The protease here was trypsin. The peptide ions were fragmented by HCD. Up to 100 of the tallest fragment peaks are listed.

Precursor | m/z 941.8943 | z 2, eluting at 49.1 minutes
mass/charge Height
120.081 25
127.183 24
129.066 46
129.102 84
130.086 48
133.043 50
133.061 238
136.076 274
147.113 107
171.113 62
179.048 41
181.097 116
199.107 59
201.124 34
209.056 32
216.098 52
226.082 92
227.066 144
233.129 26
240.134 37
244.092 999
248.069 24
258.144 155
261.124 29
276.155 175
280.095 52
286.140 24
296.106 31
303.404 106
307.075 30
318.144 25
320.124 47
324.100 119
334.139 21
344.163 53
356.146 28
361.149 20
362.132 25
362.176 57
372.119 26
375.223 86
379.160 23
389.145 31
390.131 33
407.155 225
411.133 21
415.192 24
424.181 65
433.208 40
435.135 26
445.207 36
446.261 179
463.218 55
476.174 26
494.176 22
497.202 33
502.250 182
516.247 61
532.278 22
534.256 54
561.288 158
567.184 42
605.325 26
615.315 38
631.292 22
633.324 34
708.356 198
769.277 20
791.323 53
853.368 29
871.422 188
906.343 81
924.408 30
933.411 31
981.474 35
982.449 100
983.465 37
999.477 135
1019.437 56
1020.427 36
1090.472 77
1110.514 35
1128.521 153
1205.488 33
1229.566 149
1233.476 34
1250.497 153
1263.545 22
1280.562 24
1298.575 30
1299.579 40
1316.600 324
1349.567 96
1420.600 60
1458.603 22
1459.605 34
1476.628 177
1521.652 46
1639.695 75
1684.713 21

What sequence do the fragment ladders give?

Charge 2+ and m/z 941.8943 put the neutral mass of the precursor at 1881.774 Da.

y ions, from the C-terminus, starting at water plus a proton (19.018):
y1 147.113: +128.095 = K
y2 276.155: +129.042 = E
y3 375.223: +99.068 = V
y4 446.261: +71.038 = A
y5 561.288: +115.027 = D
y6 708.356: +147.068 = F
y7 871.422: +163.066 = Y
y8 999.477: +128.055 = Q
y9 1128.521: +129.044 = E
y10 1229.566: +101.045 = T
y11 1316.600: +87.034 = S
y12 1476.628: +160.028 = C(+57.02)
y13 1639.695: +163.067 = Y
Intact peptide (MH+) less the final y ion: 243.09 = a gap consistent with D + Q, or E + N, or G + W

Here is the b series, read from the N-terminus and starting from a proton (1.007):
b2 244.092: +243.085 = a gap consistent with D + Q, or E + N, or G + W
b3 407.155: +163.063 = Y
b4 567.184: +160.029 = C(+57.02)

These steps get as far as (243.085 Da)YC[+57.0215]STEQYFDAVEK, leaving the gaps open.

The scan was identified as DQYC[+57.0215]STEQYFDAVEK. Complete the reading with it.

The gap of 243.085 is DQ, calculated 243.086.
Whole peptide: calculated 1881.773 Da, measured 1881.774.

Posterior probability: 99%
Fragment annotation:
120.08	imm F
129.10	y1-H2O
130.09	y1-NH3
133.04	imm C(cam)
136.08	imm Y
147.11	y1
171.11	int(AV)
216.10	a2
226.08	b2-H2O
227.07	b2-NH3
244.09	b2
248.07	int(C[+57.0215]S)
258.14	y2-H2O
276.16	y2
286.14	int(DAV)
296.11	int(YC[+57.0215]-CO)
324.10	int(YC[+57.0215])
334.14	int(FDA)
375.22	y3
379.16	a3
389.15	b3-H2O
390.13	b3-NH3
407.16	b3
411.13	int(YC[+57.0215]S)
433.21	int(FDAV)
446.26	y4
497.20	int(YFDA)
561.29	y5
567.18	b4
708.36	y6
871.42	y7
981.47	y8-H2O
982.45	y8-NH3
999.48	y8
1110.51	y9-H2O
1128.52	y9
1229.57	y10
1299.58	y11-NH3
1316.60	y11
1459.61	y12-NH3
1476.63	y12
1639.70	y13